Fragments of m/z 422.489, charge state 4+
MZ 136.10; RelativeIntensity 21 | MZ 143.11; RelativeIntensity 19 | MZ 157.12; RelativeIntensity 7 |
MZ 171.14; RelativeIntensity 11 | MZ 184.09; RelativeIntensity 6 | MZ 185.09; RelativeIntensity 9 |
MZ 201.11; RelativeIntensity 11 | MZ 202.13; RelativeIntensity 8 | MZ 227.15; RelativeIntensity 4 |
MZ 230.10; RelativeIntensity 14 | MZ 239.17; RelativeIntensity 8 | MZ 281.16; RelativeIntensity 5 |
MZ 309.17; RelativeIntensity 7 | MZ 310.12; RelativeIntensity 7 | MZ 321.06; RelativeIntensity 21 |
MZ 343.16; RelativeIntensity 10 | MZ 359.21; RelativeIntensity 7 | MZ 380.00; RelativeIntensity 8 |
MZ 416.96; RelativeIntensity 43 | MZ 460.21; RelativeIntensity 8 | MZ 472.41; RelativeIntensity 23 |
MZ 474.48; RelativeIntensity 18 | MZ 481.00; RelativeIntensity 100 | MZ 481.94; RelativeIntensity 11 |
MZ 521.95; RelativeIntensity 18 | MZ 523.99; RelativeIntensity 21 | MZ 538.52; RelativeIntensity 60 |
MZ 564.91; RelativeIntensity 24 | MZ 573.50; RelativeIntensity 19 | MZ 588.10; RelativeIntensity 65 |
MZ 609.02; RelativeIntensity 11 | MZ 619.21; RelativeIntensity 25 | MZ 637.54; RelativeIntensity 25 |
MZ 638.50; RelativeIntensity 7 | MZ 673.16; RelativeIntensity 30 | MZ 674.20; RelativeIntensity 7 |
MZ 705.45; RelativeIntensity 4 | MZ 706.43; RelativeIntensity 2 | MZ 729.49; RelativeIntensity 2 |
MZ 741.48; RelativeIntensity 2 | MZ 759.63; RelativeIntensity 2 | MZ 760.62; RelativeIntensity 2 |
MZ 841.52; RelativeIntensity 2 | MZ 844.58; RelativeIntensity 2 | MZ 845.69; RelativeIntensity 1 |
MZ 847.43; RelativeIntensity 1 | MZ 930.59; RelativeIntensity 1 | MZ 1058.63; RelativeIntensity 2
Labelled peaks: 705.45 (y(6)); 481.00 (y(8)²⁺ +VR); 321.06 (y(8)³⁺); 538.52 (y(9)²⁺ +D); 359.21 (y(9)³⁺); 588.10 (y(10)²⁺ +V); 637.54 (y(11)²⁺ +V); 673.16 (y(12)²⁺ +A); 230.10 (b(2) +ND); 343.16 (b(3) +L); 844.58 (y(7)-NH3); 1058.63 (y(9)-NH3); 706.43 (y(6) 13C); 845.69 (y(7)-NH3 13C)
Suggested sequence: NDLAVVDVRIGMTRK (very high)
Matched intensity: 48% | Backbone bonds with an ion: 7 of 14 | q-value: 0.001 | Protein match: Nucleolin (NCL, P19338) | Protein positions: 334-348 | Measured neutral mass: 1685.927 Da | Order taken from the database: N1-D2, V8-R9, I10-K15

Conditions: Sampled organism(s): Homo sapiens. For digestion, trypsin was used. Instrument: Orbitrap Fusion (fragmentation by HCD). The fragment scans are low resolution (about ±0.5 m/z).